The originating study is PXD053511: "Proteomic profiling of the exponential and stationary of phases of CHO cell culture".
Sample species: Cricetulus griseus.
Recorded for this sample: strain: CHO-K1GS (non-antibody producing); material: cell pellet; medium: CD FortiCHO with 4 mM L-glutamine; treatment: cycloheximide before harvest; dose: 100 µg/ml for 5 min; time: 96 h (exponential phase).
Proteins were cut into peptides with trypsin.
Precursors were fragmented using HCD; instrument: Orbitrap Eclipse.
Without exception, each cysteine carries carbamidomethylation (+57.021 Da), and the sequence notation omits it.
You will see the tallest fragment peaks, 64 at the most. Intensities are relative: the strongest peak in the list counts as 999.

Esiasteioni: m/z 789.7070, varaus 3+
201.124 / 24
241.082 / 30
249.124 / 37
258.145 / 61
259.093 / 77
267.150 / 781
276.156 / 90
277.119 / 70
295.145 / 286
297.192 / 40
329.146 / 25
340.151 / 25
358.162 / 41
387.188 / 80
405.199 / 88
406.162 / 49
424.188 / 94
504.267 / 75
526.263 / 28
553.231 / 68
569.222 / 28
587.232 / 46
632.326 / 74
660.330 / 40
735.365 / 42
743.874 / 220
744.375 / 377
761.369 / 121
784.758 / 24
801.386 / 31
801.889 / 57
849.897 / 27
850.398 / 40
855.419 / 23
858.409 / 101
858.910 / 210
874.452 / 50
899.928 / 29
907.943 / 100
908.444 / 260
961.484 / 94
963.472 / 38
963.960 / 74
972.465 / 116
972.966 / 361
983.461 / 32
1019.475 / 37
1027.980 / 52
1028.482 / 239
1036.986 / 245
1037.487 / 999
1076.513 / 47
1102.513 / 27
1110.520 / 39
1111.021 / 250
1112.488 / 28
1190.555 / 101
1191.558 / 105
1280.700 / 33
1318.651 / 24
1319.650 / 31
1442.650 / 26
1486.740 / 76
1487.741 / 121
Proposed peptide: FFEEVNDPAKNDSLEQVEEK, 99%
Calculated monoisotopic mass: 2366.0914 Da | Error: +3.3 ppm | Matched intensity: 65% | Cleavages seen: 17 of 19 | Source protein: Very long-chain specific acyl-CoA dehydrogenase, mitochondrial (Acadvl, G3GYA2) | Protein's organism: Cricetulus griseus | Neutral mass: 2366.099 Da
Fragment ions: internal-SL = 201.124, internal-EE-H2O = 241.082, internal-FE-CO = 249.124, y2-H2O = 258.145, internal-EE = 259.093, a2 = 267.150, y2 = 276.156, internal-FE = 277.119, b2 = 295.145, internal-PAK = 297.192, internal-VND = 329.146, internal-EEV-H2O = 340.151, internal-EEV = 358.162, y3-H2O = 387.188, y3 = 405.199, internal-FEE = 406.162, b3 = 424.188, y4 = 504.267, internal-PAKND = 526.263, b4 = 553.231, y5 = 632.326, y13-NH3++ = 735.365, y13++ = 743.874, y13++ 13C = 744.375, y6 = 761.369, y14++ = 801.386, y14++ 13C = 801.889, y15-NH3++ = 849.897, y15-NH3++ 13C = 850.398, y15++ = 858.409, y7 = 874.452, y16++ = 907.943, y8 = 961.484, y17-NH3++ = 963.960, y17++ = 972.465, y18-H2O++ = 1027.980, y18-NH3++ = 1028.482, y18++ = 1036.986, y9 = 1076.513, y19++ = 1110.520, y10 = 1190.555, y10 13C = 1191.558, y11 = 1318.651, y11 13C = 1319.650, y13 = 1486.740, y13 13C = 1487.741